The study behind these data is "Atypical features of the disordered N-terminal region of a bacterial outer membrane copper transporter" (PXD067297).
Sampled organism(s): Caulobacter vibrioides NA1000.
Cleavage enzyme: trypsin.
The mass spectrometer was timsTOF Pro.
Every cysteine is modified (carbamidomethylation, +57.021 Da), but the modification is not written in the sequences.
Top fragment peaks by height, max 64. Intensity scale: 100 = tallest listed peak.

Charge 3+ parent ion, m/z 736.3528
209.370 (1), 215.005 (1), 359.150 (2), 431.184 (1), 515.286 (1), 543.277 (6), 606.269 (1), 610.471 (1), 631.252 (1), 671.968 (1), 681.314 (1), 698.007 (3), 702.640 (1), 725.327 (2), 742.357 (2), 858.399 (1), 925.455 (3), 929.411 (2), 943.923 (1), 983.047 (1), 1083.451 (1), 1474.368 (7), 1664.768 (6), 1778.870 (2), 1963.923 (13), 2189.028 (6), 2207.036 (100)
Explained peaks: 725.327: y5, 1083.451: y9, 606.269: y10^2+, 1664.768: y14, 1963.923: y17, 698.007: y18^3+, 359.150: b3, 543.277: b5, 2207.036: parent
Match: DKDALPDQLKDDGAYCQVR (prob. 0.90)
PTMs: only the fixed ones
Elemental formula: C92H147N27O34S
Calculated monoisotopic mass: 2206.0324 Da
Error: +1.9 ppm
Share of listed intensity explained: 79%
Protein: TetR-family transcriptional regulator (CCNA_02287, A0A0H3CA16)
Taxon: Caulobacter vibrioides
Neutral mass: 2206.037 Da
Order not shown by the fragments: A4-L5, P6-L9, D11-A14, Y15-R19